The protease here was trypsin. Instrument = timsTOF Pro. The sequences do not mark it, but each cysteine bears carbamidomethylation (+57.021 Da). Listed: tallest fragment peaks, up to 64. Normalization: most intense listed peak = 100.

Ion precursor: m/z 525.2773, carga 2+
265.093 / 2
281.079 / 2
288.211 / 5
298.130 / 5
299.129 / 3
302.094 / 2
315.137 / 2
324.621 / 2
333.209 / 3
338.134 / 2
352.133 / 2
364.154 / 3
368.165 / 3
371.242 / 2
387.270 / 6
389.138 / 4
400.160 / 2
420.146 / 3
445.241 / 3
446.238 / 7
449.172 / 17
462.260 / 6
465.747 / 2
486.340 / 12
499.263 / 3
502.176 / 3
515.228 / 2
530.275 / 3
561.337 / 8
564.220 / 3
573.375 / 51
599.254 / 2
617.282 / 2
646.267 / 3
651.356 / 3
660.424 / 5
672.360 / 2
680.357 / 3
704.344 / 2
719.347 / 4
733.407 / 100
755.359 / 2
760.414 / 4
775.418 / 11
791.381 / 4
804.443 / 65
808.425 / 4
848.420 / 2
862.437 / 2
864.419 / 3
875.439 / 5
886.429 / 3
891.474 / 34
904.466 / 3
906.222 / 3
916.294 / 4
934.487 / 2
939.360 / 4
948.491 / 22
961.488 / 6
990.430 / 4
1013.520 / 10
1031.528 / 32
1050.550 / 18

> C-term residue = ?
That is arginine (R).

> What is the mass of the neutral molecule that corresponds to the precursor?
Using (m/z − 1.00728) × 2, the mass is 1048.540 Da.

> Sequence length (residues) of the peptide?
10 residues.

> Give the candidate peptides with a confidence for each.
TGSACSVVLR (prob. 99%)

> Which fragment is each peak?
387.270 (y3), 486.340 (y4), 573.375 (y5), 733.407 (y6), 804.443 (y7), 891.474 (y8), 446.238 (y8^2+), 948.491 (y9), 875.439 (b9), 465.747 (y9-H2O^2+)

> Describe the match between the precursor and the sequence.
Error +6.2 ppm vs. calculated m/z 525.2740.

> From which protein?
CCT-beta (L915_03037, W2HFA9), residues 380 to 389 (other genes whose proteins hold it: 3).